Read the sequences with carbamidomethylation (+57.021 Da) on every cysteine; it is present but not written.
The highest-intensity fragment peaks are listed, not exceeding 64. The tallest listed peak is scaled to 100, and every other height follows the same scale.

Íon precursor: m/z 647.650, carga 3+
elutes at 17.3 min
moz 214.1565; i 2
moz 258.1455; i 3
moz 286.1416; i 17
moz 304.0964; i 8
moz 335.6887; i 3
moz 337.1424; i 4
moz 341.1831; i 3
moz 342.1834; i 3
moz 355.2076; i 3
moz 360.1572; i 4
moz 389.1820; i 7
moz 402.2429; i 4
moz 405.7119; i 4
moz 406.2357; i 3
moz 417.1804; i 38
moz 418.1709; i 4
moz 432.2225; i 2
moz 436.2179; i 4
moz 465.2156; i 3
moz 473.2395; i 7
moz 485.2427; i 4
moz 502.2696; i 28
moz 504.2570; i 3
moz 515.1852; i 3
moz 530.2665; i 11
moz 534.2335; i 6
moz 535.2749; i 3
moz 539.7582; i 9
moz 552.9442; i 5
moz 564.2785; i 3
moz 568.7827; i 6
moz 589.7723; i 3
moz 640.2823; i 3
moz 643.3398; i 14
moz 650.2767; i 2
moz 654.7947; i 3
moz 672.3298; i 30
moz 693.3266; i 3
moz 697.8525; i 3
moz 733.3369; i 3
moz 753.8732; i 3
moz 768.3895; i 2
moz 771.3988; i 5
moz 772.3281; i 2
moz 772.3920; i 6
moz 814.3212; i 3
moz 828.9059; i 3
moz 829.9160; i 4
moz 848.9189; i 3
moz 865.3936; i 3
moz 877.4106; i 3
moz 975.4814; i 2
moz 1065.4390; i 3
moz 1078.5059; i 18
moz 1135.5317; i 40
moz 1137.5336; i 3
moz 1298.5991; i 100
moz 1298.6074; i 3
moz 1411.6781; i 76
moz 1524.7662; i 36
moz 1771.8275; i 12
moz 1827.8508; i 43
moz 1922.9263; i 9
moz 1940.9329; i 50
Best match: IGDMILYGGSYVHETASK [very strong]
Formula: C86H133N21O28S; Monoisotopic mass: 1939.9350 Da; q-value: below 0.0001; From protein: Signal peptidase I (Amuc_1465, B2UL14); Taxon: Akkermansia muciniphila; Stretches of unproven order: G2-D3, G9-Y11, T15-K18
Annotated peaks: 258.15 = a3 | 286.14 = b3 | 304.10 = internal GDM | 360.16 = internal DMI | 389.18 = a4 | 406.24 = y4 | 417.18 = b4 | 473.24 = internal DMIL | 502.27 = a5 | 530.27 = b5 | 535.27 = y5 | 539.76 = y10^2 | 643.34 = b6 | 672.33 = y6 | 753.87 = y14-H2O^2 | 771.40 = y7 | 877.41 = y16-NH3^2 | 1078.51 = y10 | 1135.53 = y11 | 1298.60 = y12 | 1411.68 = y13 | 1524.77 = y14 | 1827.85 = y17 | 1940.93 = precursor

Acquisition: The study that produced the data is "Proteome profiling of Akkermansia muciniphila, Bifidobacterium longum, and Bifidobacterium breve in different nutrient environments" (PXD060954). The sample comes from Akkermansia muciniphila ATCC BAA-835. Experimental condition: strain: ATCC BAA-835; treatment: monoculture; medium: BHI base medium; material: cell pellet; time: 24 h. Digested with trypsin. Instrument used: timsTOF Pro.